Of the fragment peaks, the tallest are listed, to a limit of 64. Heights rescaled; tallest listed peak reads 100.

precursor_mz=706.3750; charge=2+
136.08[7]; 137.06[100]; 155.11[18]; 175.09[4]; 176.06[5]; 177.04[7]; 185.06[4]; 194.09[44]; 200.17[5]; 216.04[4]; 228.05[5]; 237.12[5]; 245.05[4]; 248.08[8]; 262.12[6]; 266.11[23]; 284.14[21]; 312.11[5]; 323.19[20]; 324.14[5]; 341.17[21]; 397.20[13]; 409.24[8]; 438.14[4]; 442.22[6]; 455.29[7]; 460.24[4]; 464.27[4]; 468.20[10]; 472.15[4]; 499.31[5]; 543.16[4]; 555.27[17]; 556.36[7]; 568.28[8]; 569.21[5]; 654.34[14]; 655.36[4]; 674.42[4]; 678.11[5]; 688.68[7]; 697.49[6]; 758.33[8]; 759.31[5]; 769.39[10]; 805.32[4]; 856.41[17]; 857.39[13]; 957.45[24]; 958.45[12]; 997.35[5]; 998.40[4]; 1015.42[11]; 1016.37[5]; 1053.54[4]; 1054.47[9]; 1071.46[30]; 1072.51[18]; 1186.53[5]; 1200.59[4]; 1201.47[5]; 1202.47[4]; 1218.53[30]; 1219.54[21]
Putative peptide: GK[Label:13C(6)15N(2)]FNTSDVSAIEK[Label:13C(6)15N(2)]
Reliability: secure, 99%
PTMs: a heavy SILAC label on K2 and a heavy SILAC label on K13
Formula: C48[13C]12H98N12[15N]4O22
Monoisotopic mass: 1410.7326 Da
Cleavages seen: 11 of 12
Neutral mass: 1410.735 Da
Fragment matches:
137.06	y1-H2O
155.11	y1
176.06	b2-H2O
177.04	b2-NH3
194.09	b2
266.11	y2-H2O
284.14	y2
323.19	b3-H2O
341.17	b3
397.20	y3
438.14	b4-NH3
455.29	b4
468.20	y4
555.27	y5
654.34	y6
655.36	y6 isotope
697.49	precursor-H2O++
758.33	b7
759.31	b7 isotope
769.39	y7
856.41	y8
857.39	b8
957.45	y9
958.45	y9 isotope
997.35	b10-H2O
1015.42	b10
1016.37	b10 isotope
1053.54	y10-H2O
1054.47	y10-NH3
1071.46	y10
1072.51	y10 isotope
1200.59	y11-H2O
1201.47	y11-NH3
1202.47	y11-NH3 isotope
1218.53	y11
1219.54	y11 isotope

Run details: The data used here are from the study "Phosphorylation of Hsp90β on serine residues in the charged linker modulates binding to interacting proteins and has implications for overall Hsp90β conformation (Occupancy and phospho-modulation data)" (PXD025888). Species of origin: Homo sapiens. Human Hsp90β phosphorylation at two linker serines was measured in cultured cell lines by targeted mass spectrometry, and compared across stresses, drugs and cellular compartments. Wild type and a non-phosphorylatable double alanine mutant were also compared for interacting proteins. The peptides were measured on Orbitrap Fusion. Fragment m/z values are accurate only to about 0.5.